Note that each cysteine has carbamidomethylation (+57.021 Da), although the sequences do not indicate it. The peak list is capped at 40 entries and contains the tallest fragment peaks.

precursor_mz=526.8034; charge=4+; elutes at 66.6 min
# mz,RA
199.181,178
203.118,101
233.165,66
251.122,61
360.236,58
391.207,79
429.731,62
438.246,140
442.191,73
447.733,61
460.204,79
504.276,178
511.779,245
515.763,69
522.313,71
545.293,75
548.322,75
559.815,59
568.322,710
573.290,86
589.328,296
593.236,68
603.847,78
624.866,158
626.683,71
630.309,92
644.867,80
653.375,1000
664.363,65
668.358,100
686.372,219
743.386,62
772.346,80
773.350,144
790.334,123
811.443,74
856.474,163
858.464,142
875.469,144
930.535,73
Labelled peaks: 199.181 (a2) | 360.236 (y3) | 429.731 (y7-NH3^2) | 438.246 (y7^2) | 460.204 (internal KEDS) | 511.779 (y8^2) | 559.815 (y9-NH3^2) | 568.322 (y9^2) | 624.866 (y10^2) | 626.683 (y16^3) | 644.867 (y11-NH3^2) | 653.375 (y11^2) | 668.358 (b6-H2O) | 686.372 (b6) | 856.474 (b8) | 858.464 (y7-NH3)
Call: IIKEDSLGILFPFRDRGK
Probability: 99%
Modifications: none; Formula: C97H158N26O26; Calculated mass: 2103.1841 Da; Precursor mass error: +0.2 ppm; Share of listed intensity explained: 60%; Backbone bonds with an ion: 8 of 17; Source protein: Sal-like protein 1 (SALL1, Q9NSC2); Residues: 980-997; Organism: Homo sapiens; Measured neutral mass: 2103.184 Da; Order not fixed by the main ion series: K3-S6, P12-D15, R16-K18

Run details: The material is from Homo sapiens. Conditions of this sample: strain: U2OS; treatment: untreated; time: 0 h; extract: His10-SUMO-2 conjugate purification (denaturing). The sample was digested using trypsin. Dissociation method: HCD.